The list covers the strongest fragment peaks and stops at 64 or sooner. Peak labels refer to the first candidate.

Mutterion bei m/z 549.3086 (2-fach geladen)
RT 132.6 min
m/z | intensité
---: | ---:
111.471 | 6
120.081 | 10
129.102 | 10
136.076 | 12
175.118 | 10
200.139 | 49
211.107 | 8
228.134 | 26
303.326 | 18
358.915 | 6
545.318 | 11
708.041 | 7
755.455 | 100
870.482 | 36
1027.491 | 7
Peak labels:
175.118 → y1
545.318 → y4
755.455 → y6
870.482 → y7
228.134 → b2
211.107 → b2-NH3
200.139 → a2
Putative IDs:
#1 NLDPLWAIR: very strong
Modified residues: none
Theoretical neutral mass: 1096.6029 Da
Precursor mass error: -0.3 ppm
Matched intensity: 76%
Cleavages seen: 4 of 8
Precursor neutral mass: 1096.603 Da
Order not fixed by the main ion series: N1-L2, P4-L5, W6-I8

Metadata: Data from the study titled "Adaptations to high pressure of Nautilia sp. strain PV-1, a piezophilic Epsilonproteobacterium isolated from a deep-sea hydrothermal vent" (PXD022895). The sample was obtained from Nautilia sp. PV-1. Digestion: trypsin. Acquired on Q Exactive HF.